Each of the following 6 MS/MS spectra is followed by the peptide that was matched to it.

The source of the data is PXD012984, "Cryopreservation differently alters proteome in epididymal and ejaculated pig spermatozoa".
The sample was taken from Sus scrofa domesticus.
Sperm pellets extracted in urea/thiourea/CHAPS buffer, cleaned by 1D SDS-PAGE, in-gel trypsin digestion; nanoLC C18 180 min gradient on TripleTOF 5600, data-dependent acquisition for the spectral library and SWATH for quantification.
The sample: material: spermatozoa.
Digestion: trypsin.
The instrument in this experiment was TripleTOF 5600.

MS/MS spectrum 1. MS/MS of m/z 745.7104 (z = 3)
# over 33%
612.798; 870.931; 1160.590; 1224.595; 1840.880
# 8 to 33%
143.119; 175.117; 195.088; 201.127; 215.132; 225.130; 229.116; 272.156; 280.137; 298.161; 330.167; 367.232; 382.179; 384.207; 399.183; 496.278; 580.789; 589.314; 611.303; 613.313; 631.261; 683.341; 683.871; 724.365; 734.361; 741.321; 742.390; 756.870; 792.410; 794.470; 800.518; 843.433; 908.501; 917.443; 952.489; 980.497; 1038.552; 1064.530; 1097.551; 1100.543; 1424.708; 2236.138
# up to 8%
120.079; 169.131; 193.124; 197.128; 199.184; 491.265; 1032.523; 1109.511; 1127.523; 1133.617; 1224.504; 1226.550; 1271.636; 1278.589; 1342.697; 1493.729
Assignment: (pyro)-QLGLTDLSSLPM(ox)HTYYVAAR
How sure: firm
Modifications: cyclisation to pyroglutamate on the N-terminus and oxidation on M12 | Formula: C100H155N25O31S | Matched intensity: 40% | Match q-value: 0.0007
Fragment matches: y10-CH4SO 1160.590, y16 1840.880, y10 1224.595, y10²⁺ 612.798, b6 611.303, y7 843.433, y8 980.497, b5 496.278, int(LTD) 330.167, y6 742.390, y1 175.117, y12 1424.708, a2 197.128, y9-H2O 1109.511, y9 1127.523, b14 1493.729

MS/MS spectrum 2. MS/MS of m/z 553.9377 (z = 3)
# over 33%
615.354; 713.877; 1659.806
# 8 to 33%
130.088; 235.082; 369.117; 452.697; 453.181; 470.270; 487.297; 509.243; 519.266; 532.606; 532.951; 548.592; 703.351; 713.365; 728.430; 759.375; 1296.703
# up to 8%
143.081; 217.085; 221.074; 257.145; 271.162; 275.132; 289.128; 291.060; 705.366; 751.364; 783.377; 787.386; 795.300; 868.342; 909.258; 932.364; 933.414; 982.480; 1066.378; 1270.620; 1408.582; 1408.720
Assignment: SM(ox)ESMRGHLQAQLR
How sure: good
Modifications: oxidation on M2 | Formula: C66H114N24O22S2 | Matched intensity: 31% | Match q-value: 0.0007
Fragment matches: y5 615.354, y11 1296.703, y4 487.297, y6 728.430, y12²⁺ 713.365, parent-CH4SO³⁺ 532.606, y4-NH3 470.270, y12-NH3 1408.720, b7 795.300, b8 932.364

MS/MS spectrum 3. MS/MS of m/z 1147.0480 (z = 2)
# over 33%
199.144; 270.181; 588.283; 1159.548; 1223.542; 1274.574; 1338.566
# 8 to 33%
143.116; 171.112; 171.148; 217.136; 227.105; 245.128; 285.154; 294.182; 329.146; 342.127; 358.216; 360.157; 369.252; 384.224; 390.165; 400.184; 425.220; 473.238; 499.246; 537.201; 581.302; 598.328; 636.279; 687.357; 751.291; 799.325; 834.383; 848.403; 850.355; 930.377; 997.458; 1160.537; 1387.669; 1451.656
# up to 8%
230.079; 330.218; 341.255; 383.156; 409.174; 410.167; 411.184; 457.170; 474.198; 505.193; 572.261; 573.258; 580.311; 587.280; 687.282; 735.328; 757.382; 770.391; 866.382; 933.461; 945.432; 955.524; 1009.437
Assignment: VVAVNDPFIDPEYM(ox)VYMFK
How sure: firm
Modifications: oxidation on M14 | Formula: C108H157N21O30S2 | Matched intensity: 79% | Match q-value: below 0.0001
Fragment matches: y9 1223.542, b3 270.181, y9-CH4SO 1159.548, y10 1338.566, b2 199.144, y10-CH4SO 1274.574, y4 588.283, int(DPFI) 473.238, int(AVND) 400.184, int(VND) 329.146, y2 294.182, a2 171.148, int(PF) 245.128, b6 598.328, y3 425.220, int(PEYM(ox)) 537.201, y11 1451.656, y6 834.383, int(PEY) 390.165, int(PF-CO) 217.136, y5 687.357, b4 369.252, y13²⁺ 848.403, int(AVN) 285.154, b6-NH3 581.302, int(DPF) 360.157, int(VAVN) 384.224, int(VA-CO) 143.116, int(VA) 171.112, y7 997.458, int(DPE) 342.127, a4 341.255, int(ND) 230.079, int(NDPF) 474.198, int(DPEY) 505.193, y6-CH4SO 770.391, b9 955.524, b6-H2O 580.311

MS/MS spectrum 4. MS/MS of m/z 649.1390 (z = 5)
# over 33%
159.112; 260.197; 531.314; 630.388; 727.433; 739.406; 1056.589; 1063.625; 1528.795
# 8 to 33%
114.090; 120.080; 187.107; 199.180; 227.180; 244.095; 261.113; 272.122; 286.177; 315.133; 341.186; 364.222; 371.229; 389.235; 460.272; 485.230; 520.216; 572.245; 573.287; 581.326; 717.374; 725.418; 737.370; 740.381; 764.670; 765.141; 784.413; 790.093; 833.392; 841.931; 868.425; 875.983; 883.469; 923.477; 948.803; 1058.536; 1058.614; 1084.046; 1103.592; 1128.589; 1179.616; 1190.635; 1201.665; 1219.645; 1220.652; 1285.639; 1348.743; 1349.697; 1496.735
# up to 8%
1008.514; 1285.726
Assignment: SVVLM(ox)SHLGRPDGVAM(ox)PDKYSLEPVAAELK
How sure: good
Modifications: oxidation on M5 and oxidation on M16 | Formula: C142H233N37O45S2 | Matched intensity: 45% | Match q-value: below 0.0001
Fragment matches: y7 727.433, a2 159.112, y5 531.314, y10 1056.589, y2 260.197, y6 630.388, b2 187.107, y4 460.272, y7²⁺ 364.222, int(PVAAEL) 581.326, int(DGV) 272.122, y3-H2O 371.229, y3 389.235, b16-NH3²⁺ 833.392, b16²⁺ 841.931, b3 286.177, b8 883.469, y11 1219.645, y11-H2O 1201.665

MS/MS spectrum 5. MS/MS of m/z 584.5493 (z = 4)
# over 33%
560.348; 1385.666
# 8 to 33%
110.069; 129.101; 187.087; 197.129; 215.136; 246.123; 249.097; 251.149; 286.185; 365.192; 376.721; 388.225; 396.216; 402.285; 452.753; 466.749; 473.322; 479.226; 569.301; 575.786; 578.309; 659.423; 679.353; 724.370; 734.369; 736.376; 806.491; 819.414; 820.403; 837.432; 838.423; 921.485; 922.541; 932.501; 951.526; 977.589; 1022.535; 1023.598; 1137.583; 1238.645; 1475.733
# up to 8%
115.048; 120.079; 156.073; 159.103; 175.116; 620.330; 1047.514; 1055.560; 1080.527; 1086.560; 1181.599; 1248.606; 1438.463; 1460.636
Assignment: NLHNVTGTLM(ox)TDTDFVSAVKR
How sure: firm
Modifications: oxidation on M10 | Formula: C99H163N29O34S | Matched intensity: 62% | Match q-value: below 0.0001
Fragment matches: y5 560.348, y12 1385.666, y11 1238.645, b8-H2O 819.414, y10 1137.583, y8-NH3²⁺ 452.753, y6 659.423, y7 806.491, b5 578.309, b7 736.376, b3 365.192, y10²⁺ 569.301, b6 679.353, b8-NH3 820.403, b9-H2O²⁺ 466.749, y4 473.322, b8 837.432, b9-H2O 932.501, immonium H 110.069, int(LH) 251.149, y2-NH3 286.185, y3 402.285, immonium F 120.079, y1 175.116, b10-NH3 1080.527

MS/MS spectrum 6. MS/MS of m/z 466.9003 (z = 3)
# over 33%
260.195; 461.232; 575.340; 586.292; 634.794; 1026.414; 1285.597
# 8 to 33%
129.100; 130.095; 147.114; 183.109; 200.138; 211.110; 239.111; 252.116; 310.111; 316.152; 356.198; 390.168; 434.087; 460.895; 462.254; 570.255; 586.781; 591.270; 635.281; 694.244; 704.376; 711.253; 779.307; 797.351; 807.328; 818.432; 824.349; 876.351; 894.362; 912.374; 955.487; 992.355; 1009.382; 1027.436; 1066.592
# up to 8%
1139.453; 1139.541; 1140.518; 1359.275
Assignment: LNDTHNELSDIK
How sure: firm
Modifications: none | Formula: C58H95N17O23 | Matched intensity: 59% | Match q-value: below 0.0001
Fragment matches: y11 1285.597, y2 260.195, y11-NH3²⁺ 634.794, y10²⁺ 586.292, parent-NH3³⁺ 461.232, y5 575.340, b10²⁺ 570.255, y6 704.376, b7 824.349, y7 818.432, y4 462.254, parent-H2O³⁺ 460.895, b7-NH3 807.328, y8 955.487, b2-NH3 211.110, y1 147.114, a2 200.138, int(LSD) 316.152